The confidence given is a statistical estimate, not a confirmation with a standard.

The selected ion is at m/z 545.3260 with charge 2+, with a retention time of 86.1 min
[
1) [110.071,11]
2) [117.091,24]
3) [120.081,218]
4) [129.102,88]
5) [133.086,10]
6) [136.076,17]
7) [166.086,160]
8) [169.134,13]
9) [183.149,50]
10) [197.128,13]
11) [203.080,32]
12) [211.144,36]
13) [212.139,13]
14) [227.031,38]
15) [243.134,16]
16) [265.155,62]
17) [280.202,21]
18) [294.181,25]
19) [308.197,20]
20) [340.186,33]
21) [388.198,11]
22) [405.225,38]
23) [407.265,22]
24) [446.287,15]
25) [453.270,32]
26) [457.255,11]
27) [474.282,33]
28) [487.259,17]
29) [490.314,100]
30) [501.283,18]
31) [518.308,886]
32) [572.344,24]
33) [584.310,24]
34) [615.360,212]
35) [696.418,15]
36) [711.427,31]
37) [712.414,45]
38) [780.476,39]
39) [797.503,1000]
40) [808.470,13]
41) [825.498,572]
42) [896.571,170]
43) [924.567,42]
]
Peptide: RFTLPPLVF [near certain]
Mods: none; Elemental formula: C55H84N12O11; Theoretical neutral mass: 1088.6383 Da; Explained intensity: 87%; Cleavages seen: 6 of 8; Taxon: Homo sapiens; Order taken from the database: R1-T3
Marked peaks: 120.081 -> Imm-F | 166.086 -> y1 | 183.149 -> int LP-CO | 211.144 -> int LP | 265.155 -> y2 | 308.197 -> int LPP | 388.198 -> b3-NH3 | 405.225 -> b3 | 407.265 -> int PPLV | 490.314 -> a4 | 501.283 -> b4-NH3 | 518.308 -> b4 | 572.344 -> y5 | 615.360 -> b5 | 712.414 -> b6 | 797.503 -> a7 | 808.470 -> b7-NH3 | 825.498 -> b7 | 896.571 -> a8 | 924.567 -> b8

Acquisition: The sample originates from Homo sapiens. The sample: material: lung tumor tissue; clinical group: non-small cell lung carcinoma; extract: MHC class I immunoprecipitation (W6/32), eluted peptides. Digestion enzyme: none used. Spectra were acquired on orbitrap.